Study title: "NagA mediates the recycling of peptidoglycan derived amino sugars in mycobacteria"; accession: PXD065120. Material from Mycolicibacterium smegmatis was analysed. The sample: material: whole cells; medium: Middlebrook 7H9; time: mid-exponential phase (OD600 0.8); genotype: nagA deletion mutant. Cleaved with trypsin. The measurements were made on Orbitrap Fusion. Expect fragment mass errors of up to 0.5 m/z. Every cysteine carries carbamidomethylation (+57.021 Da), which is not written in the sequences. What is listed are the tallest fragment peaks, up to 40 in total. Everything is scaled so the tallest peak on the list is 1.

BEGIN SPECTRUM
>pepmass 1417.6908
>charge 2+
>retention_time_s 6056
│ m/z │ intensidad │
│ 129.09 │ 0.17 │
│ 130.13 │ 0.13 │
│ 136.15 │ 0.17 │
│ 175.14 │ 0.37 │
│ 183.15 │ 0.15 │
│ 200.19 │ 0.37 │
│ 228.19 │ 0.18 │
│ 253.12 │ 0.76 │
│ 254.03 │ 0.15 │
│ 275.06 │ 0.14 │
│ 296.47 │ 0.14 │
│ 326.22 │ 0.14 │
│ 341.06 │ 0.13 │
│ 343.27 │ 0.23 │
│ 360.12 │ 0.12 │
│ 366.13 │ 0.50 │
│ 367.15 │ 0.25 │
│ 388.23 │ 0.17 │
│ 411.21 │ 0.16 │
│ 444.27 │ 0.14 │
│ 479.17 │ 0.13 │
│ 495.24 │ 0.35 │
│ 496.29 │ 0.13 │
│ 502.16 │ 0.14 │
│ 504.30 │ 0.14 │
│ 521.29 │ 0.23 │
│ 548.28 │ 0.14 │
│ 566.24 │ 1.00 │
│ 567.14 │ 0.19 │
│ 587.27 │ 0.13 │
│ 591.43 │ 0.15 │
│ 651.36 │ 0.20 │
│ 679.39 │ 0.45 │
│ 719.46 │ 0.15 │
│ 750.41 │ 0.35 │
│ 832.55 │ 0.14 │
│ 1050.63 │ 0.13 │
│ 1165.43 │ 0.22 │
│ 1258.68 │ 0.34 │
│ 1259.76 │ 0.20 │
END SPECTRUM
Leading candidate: DHIEAIANWDPNAEPSIEIQFTPAR 0.99
PTMs: none
Precursor error: -0.0 ppm
Bonds covered: 15 of 24
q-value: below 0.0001
From protein: Aconitate hydratase A (acnA, A0QX20)
Position in protein: 64-88
Taxon: Mycolicibacterium smegmatis
Residues the ladder does not order: D1-H2, N8-W9, P11-E14, P15-E18, P23-A24
Assigned peaks: 566.24: b5, 253.12: b2, 366.13: b3, 679.39: b6, 175.14: y1, 750.41: b7, 495.24: b4, 1258.68: y11, 343.27: y3, 1165.43: b10, 1259.76: y11 M+1, 651.36: a6, 567.14: b5 M+1, 228.19: y2-H2O, 719.46: y6, 591.43: y5, 444.27: y4, 326.22: y3-NH3, 548.28: b5-H2O, 832.55: y7, 1050.63: b9, 496.29: b4 M+1